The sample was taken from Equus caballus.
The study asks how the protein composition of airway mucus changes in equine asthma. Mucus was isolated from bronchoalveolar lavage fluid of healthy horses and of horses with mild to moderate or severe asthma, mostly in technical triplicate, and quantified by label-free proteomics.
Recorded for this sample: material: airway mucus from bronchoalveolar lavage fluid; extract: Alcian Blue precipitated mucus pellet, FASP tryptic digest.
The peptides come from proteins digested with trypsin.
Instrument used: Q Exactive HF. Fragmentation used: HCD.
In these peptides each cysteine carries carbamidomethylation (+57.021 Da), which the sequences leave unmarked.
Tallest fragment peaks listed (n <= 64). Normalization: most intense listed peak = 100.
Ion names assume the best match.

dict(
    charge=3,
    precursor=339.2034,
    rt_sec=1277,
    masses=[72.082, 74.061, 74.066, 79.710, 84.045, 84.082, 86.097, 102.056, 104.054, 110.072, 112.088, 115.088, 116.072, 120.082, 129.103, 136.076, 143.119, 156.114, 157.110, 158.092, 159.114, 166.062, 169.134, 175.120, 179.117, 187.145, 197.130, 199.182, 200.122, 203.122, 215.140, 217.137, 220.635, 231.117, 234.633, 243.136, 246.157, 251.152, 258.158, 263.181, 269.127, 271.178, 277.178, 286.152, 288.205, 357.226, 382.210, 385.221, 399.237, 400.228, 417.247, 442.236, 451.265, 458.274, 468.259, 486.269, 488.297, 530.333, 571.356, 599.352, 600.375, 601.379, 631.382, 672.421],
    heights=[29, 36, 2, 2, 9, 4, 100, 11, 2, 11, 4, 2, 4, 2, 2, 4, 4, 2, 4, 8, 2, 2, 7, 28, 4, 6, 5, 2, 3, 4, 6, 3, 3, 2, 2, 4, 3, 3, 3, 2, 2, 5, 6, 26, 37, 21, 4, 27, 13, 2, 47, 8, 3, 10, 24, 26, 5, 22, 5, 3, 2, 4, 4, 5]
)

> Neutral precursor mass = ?
It is 1014.588 Da, since (m/z − 1.00728) × 3 gives that value.

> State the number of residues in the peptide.
Peptide length = 8 residues.

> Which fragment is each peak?
y1	175.12
y2	288.21
y3	417.25
y4	530.33
y5	631.38
b2	286.15
b3	385.22
b4	486.27
b5	599.35
y1-18	157.11
y1-17	158.09
y2-17	271.18
y3-18	399.24
y3-18^2+	200.12
b2-17	269.13
b4-18	468.26
b4-18^2+	234.63
a2	258.16
a3	357.23
a4	458.27
a5	571.36
TL-28 internal	187.15
TL-18 internal	197.13
TL internal	215.14
LE internal	243.14
imm V	72.08
imm T	74.06
imm E-18	84.05
imm L/I	86.10
imm E	102.06
imm R-17	112.09

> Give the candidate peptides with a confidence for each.
REVTLELR [99%]

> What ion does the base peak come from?
m/z 86.097 is due to imm L/I, that is, the immonium ion of leucine or isoleucine.

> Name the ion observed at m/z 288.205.
At m/z 288.205: y2, corresponding to the last 2 residues (LR), charge 1+.